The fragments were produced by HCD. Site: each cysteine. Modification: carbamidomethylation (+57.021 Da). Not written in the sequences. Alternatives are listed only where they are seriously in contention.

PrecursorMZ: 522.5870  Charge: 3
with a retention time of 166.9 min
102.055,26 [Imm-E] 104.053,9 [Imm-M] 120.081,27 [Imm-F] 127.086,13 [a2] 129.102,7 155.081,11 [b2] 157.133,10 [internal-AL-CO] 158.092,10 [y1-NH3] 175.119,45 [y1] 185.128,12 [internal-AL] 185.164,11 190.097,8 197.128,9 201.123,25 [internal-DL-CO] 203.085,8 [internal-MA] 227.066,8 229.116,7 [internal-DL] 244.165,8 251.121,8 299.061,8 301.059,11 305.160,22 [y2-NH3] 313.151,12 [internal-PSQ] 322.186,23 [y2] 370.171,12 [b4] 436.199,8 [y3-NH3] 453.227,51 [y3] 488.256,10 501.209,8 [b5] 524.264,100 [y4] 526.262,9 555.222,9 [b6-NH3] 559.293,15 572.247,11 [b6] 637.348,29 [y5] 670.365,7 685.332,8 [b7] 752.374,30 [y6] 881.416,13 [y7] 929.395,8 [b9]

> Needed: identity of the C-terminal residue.
Arginine, R.

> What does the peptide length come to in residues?
Residue count: 14.

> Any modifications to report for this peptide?
No modifications to list.

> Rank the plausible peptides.
GPSQMALEDLAMFR - very strong